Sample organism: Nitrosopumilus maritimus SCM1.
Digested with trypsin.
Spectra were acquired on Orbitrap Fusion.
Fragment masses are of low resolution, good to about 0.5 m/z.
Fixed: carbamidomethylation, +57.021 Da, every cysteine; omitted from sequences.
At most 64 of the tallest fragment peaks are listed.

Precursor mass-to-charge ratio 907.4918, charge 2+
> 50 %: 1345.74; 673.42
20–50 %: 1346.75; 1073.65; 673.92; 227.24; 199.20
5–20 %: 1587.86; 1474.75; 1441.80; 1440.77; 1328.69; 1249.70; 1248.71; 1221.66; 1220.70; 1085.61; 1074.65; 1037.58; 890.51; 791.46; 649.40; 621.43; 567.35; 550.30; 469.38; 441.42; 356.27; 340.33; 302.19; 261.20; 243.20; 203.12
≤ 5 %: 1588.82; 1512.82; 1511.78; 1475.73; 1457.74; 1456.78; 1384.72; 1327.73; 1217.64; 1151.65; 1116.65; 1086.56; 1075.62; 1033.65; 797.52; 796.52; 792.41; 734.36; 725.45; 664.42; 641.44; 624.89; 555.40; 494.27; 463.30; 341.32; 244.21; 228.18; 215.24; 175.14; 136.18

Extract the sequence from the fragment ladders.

The precursor has m/z 907.4918 and charge 2+, which gives a neutral mass of 1812.969 Da.

y fragments, read from the C-terminus, starting with one water and one proton (19.018):
y2 261.20: +242.18 = a gap that fits E + L/I, or K/Q + N (order open)
y4 463.30: +202.10 = a gap that fits A + M, or D + S, or T + T (order open)
y5 550.30: +87.00 = S
y6 621.43: +71.13 = A
y7 734.36: +112.93 = L/I
y8 791.46: +57.10 = G
y9 890.51: +99.05 = V
y10 1037.58: +147.07 = F
y11 1151.65: +114.07 = N
y12 1248.71: +97.06 = P
y13 1345.74: +97.03 = P
y14 1474.75: +129.01 = E
y15 1587.86: +113.11 = L/I
From the last y ion up to MH+: 226.12 = a gap that fits E + P, or L/I + L/I (order open)

The b-ion series, read from the N-terminus, with a start of 1.007 (one proton):
b2 227.24: +226.23 = a gap that fits E + P, or L/I + L/I (order open)
b3 340.33: +113.09 = L/I
b4 469.38: +129.05 = E

That gives <gap 226.23>LEPPNFVGLAS<gap 202.10><gap 242.18>; these steps do not settle the rest. Each L may be isoleucine.

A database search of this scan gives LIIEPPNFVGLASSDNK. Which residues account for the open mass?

Gap 226.23 -> LI (226.168)
Gap 202.10 -> SD (202.059)
Gap 242.18 -> NK (242.138)
The peptide's calculated mass is 1812.962 Da.

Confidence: confident, 99%
Assignments: 199.20 = a2, 227.24 = b2, 243.20 = y2-H2O, 261.20 = y2, 340.33 = b3, 441.42 = a4, 463.30 = y4, 469.38 = b4, 550.30 = y5, 567.35 = y11-H2O^2, 621.43 = y6, 624.89 = y12^2, 664.42 = y13-H2O^2, 673.42 = y13^2, 734.36 = y7, 791.46 = y8, 792.41 = y8 M+1, 890.51 = y9, 1037.58 = y10, 1151.65 = y11, 1248.71 = y12, 1249.70 = y12 M+1, 1327.73 = y13-H2O, 1328.69 = y13-NH3, 1345.74 = y13, 1346.75 = y13 M+1, 1456.78 = y14-H2O, 1474.75 = y14, 1475.73 = y14 M+1, 1587.86 = y15, 1588.82 = y15 M+1